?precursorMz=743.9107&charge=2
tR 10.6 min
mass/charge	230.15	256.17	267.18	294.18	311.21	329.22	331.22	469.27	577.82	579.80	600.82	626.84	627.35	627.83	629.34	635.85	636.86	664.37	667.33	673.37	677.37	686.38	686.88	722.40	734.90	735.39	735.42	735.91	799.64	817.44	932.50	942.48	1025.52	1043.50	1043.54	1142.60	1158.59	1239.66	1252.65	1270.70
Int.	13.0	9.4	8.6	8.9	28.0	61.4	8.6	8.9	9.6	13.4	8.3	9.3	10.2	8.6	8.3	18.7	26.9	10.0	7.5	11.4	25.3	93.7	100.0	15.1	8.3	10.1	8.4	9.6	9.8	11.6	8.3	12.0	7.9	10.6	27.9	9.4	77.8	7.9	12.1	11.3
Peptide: TKVPETTQKASVTP 90%
Elemental formula: C64H111N17O23 | Monoisotopic mass: 1485.8039 Da | Mass error: +2.0 ppm | Cleavages seen: 5 of 13 | Protein match: GTP:AMP phosphotransferase AK3, mitochondrial (Ak3, Q9WTP7) | Residues: 214-227 | Order not fixed by the main ion series: T1-K2, P4-E5, T6-V12
Peaks accounted for: 686.88 -> b13(2+) M+1, 686.38 -> b13(2+), 1158.59 -> y11, 329.22 -> b3, 311.21 -> b3-H2O, 1043.54 -> y10-H2O, 677.37 -> b13-H2O(2+), 579.80 -> y11(2+), 230.15 -> b2, 1270.70 -> b12, 627.35 -> b12-H2O(2+) M+1, 735.39 -> parent-NH3(2+), 626.84 -> b12-H2O(2+), 629.34 -> y12(2+), 734.90 -> parent-H2O(2+), 932.50 -> y9, 1239.66 -> y12-H2O

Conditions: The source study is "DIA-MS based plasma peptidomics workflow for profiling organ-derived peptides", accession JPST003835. Material from Mus musculus was analysed. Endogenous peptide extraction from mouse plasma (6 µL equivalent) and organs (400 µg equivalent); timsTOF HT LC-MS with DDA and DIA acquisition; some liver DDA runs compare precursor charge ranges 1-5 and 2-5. Digestion: none; peptides measured without protease treatment. What were the spectra measured on? timsTOF HT.